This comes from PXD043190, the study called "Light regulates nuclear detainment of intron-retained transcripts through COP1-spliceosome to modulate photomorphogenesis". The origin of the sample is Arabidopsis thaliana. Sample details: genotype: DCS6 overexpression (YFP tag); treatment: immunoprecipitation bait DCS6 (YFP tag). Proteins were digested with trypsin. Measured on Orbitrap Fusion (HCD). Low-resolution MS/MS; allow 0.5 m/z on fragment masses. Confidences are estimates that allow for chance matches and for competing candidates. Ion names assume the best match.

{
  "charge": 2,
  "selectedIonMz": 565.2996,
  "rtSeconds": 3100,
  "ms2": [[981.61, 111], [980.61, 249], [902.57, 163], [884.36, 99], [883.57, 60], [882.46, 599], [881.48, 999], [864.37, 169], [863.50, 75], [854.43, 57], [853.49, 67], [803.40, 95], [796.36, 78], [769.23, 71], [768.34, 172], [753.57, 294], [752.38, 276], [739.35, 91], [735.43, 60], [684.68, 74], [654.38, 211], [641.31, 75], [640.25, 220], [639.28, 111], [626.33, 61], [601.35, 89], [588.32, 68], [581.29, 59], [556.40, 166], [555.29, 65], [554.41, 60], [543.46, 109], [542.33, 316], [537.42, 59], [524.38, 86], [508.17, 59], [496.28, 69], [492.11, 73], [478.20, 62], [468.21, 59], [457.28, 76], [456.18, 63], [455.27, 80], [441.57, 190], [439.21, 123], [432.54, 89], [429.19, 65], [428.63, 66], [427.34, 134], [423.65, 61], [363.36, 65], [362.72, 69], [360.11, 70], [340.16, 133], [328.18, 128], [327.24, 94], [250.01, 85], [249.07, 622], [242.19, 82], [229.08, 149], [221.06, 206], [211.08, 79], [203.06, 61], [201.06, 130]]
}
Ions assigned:
249.07  y2 +VM
588.32  y5 +PLE
242.19  b2 +LK
427.34  b4 +GQ
542.33  b5 +D
639.28  b6 +P
752.38  b7 +L
881.48  b8 +E
980.61  b9 +V
360.11  y3-18
524.38  b5-18
735.43  b7-17
863.50  b8-18
864.37  b8-17
853.49  a8
556.40  prec-18^2+
543.46  b5 isotope
882.46  b8 isotope
981.61  b9 isotope
Match: LKGQDPLEVM
Conf.: high, 99%
Alternatives: nothing close
Elemental formula: C49H84N12O16S; Mass error: -0.2 ppm; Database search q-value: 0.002; Measured neutral mass: 1128.585 Da